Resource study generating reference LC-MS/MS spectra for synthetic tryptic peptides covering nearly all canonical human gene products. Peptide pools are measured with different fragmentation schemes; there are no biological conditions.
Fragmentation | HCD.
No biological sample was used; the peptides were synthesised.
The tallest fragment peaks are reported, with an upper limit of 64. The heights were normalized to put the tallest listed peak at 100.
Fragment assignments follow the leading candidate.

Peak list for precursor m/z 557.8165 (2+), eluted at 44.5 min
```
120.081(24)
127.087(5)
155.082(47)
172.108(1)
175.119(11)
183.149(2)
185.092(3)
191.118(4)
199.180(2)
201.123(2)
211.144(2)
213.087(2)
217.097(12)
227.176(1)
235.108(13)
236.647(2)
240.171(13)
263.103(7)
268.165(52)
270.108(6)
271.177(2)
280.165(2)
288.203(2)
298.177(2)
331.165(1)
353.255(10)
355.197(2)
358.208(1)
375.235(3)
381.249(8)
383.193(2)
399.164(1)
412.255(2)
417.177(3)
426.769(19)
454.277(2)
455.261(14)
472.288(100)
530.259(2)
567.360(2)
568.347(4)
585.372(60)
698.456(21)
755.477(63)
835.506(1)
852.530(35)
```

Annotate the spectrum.
175.119 y1 +R; 288.203 y2 +I; 375.235 y3 +S; 472.288 y4 +P; 585.372 y5 +L; 698.456 y6 +I; 755.477 y7 +G; 852.530 y8 +P; 426.769 y8²⁺; 263.103 b2 +FD; 417.177 b4 +PG; 530.259 b5 +I; 271.177 y2-NH3; 358.208 y3-NH3; 454.277 y4-H2O; 455.261 y4-NH3; 567.360 y5-H2O; 568.347 y5-NH3; 835.506 y8-NH3; 399.164 b4-H2O; 235.108 a2; 127.087 internal-PG-CO; 155.082 internal-PG; 183.149 internal-LP-CO; 185.092 internal-PS; 199.180 internal-IL-CO; 201.123 internal-SI; 211.144 internal-LP; 213.087 internal-DP; 227.176 internal-IL; 268.165 internal-PGI; 270.108 internal-DPG; 280.165 internal-LPS-H2O; 298.177 internal-LPS; 381.249 internal-PGIL; 383.193 internal-DPGI; 120.081 imm. F

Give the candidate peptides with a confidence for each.
1. FDPGILPSIR (99%)

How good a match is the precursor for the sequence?
The theoretical value, m/z 557.8164, yields a relative error of +0.2 ppm.

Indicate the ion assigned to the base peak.
The ion observed at m/z 472.288 is y4. It represents the last 4 residues (PSIR), charge 1+.